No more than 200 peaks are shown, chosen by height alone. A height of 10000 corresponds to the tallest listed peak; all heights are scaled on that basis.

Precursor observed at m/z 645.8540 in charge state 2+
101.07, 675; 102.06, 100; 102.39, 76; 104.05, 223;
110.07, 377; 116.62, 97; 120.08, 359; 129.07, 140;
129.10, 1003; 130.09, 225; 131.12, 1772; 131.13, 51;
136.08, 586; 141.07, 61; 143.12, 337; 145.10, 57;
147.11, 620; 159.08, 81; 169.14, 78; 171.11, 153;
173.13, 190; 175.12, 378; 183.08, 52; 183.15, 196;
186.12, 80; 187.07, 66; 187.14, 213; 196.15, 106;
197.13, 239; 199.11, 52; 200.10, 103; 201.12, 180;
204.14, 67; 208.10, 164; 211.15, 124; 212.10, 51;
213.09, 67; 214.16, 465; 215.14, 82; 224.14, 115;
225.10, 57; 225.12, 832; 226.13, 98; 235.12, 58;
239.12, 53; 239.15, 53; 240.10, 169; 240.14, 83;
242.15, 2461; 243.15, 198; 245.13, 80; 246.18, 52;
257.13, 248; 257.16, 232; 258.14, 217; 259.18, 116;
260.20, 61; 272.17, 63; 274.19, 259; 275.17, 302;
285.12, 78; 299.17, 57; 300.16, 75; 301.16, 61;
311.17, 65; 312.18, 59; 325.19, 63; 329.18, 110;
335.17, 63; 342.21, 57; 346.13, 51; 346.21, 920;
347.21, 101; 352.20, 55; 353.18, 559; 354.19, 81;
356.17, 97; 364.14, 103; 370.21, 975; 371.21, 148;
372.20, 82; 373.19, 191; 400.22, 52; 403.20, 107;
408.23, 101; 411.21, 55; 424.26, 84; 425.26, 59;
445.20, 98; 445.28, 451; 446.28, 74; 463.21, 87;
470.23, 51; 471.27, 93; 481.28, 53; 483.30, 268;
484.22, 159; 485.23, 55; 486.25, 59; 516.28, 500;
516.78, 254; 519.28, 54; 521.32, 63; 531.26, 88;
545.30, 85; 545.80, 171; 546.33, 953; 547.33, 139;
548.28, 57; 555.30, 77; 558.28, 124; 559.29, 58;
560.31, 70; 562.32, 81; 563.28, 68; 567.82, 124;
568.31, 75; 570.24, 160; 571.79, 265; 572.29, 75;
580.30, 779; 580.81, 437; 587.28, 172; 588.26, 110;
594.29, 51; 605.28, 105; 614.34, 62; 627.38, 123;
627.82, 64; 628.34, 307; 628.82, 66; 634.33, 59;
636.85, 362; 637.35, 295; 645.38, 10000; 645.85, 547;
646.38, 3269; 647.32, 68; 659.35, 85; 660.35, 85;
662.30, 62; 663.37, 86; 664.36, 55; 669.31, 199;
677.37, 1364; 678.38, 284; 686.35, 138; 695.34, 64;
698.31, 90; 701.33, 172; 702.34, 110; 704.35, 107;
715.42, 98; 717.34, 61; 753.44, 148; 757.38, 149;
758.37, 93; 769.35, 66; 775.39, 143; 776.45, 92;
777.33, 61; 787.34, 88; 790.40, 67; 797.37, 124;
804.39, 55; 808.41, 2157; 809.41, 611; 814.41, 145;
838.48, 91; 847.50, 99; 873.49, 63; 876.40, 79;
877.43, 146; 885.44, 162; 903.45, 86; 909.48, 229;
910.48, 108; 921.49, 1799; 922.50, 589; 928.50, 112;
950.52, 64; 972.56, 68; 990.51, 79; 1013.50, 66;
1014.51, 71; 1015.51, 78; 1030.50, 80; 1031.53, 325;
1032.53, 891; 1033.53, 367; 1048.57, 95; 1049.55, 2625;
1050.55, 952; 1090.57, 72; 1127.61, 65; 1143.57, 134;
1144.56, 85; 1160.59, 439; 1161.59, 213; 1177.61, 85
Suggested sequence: LQQLMMTVAQK, almost certain, 99%
Chemical formula: C55H99N15O16S2 | Calculated monoisotopic mass: 1289.6836 Da | Share of listed intensity explained: 49% | Bond coverage: 9 of 10 | Precursor neutral mass: 1289.693 Da
Assignments: 1049.55: y9; 242.15: b2; 808.41: y7; 921.49: y8; 677.37: y6; 129.10: y1-H2O; 370.21: b3; 546.33: y5; 1050.55: y9 isotope; 346.21: y3; 1032.53: y9-NH3; 225.12: b2-NH3; 580.30: y10-H2O++; 101.07: Imm-Q; 147.11: y1; 809.41: y7 isotope; 922.50: y8 isotope; 353.18: b3-NH3; 645.85: p++; 516.28: y9-H2O++; 214.16: a2; 445.28: y4; 1160.59: y10-NH3; 580.81: y10-H2O++ isotope; 636.85: p-H2O++; 143.12: internal VA-CO; 637.35: p-H2O++ isotope; 678.38: y6 isotope; 483.30: b4; 516.78: y9-H2O++ isotope; 257.13: internal QQ; 257.16: y2-H2O; 130.09: y1-NH3; 104.05: Imm-M; 258.14: y2-NH3; 1161.59: y10-NH3 isotope; 243.15: b2 isotope; 373.19: internal QLM; 173.13: internal TV-CO; 201.12: internal TV; 171.11: internal VA; 371.21: b3 isotope; 547.33: y5 isotope; 224.14: b2-H2O; 329.18: y3-NH3; 403.20: internal MTVA; 364.14: internal MMT; 200.10: internal AQ; 347.21: y3 isotope; 226.13: b2-NH3 isotope; 463.21: internal MMTV; 1177.61: y10; 354.19: b3-NH3 isotope; 245.13: internal LM; 446.28: y4 isotope; 790.40: y7-H2O; 614.34: b5; 299.17: internal VAQ; 352.20: b3-H2O; 400.22: internal TVAQ; 346.13: internal MMT-H2O

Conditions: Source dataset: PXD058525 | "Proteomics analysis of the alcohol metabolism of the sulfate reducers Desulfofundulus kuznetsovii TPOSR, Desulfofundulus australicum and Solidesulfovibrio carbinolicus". Sample conditions: material: cells; genotype: wild type; treatment: electron donor: methanol; dose: 20 mM; medium: sulfate basal medium with cobalt and vitamin B12; time: mid-exponential phase. Digestion protease: trypsin. Instrument and fragmentation method: Orbitrap Exploris 480, HCD.